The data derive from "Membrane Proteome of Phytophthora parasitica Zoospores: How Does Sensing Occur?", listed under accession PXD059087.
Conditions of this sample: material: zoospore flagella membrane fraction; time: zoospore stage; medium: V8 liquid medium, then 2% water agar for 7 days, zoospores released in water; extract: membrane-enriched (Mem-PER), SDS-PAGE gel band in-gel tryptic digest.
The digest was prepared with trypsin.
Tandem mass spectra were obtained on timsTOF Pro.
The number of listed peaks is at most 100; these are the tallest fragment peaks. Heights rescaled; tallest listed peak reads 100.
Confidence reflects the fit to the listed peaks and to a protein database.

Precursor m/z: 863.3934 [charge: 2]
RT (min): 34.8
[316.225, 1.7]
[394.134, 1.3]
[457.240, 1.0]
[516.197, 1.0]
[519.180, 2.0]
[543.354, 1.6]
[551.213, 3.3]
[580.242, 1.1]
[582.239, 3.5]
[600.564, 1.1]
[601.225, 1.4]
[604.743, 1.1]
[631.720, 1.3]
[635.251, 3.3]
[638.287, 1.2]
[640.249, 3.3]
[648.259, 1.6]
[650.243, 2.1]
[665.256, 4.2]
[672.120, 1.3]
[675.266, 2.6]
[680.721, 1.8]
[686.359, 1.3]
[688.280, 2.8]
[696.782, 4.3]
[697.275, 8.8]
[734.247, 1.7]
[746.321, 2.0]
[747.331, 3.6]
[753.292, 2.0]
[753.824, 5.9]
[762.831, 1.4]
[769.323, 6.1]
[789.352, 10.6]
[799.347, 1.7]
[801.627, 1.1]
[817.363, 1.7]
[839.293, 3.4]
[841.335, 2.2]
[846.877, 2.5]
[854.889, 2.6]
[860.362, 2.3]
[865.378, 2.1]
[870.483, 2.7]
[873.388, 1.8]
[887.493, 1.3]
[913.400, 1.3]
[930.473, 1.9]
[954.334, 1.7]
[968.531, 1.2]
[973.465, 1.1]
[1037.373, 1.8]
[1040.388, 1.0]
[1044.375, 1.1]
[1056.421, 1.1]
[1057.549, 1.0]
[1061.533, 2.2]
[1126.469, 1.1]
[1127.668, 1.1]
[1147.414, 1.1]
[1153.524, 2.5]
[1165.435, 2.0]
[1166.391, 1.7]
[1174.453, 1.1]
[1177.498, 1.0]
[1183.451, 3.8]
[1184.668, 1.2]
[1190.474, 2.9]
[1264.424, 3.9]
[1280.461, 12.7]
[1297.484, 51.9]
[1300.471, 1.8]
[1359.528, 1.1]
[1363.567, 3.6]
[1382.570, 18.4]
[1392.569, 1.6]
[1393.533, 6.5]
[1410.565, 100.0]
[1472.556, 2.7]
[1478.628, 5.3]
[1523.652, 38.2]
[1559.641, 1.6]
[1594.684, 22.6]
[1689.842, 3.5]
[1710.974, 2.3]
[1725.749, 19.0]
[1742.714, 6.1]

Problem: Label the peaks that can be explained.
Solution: y3 (316.225), y5 (543.354), y8 (887.493), y9 (1061.533), b5 (551.213), b6 (665.256), b7 (839.293), b8 (954.334), b10 (1183.451), b11 (1297.484), b12 (1410.565), b13 (1523.652), b14 (1594.684), b9-H2O (1037.373), b10-H2O (1165.435), b11-NH3 (1280.461), b12-H2O (1392.569), b12-NH3 (1393.533), a12 (1382.570), p-NH3(2+) (854.889), TQNI internal (457.240)

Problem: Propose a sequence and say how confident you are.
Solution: GYTNDNC[+71.0371]DTQNILAL
Match probability: 90%
Lower-ranked matches: none in contention

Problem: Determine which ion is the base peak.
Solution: The ion observed at m/z 1410.565 is b12. It represents the first 12 residues (GYTNDNCDTQNI), charge 1+.

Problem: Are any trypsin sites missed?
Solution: Zero missed sites.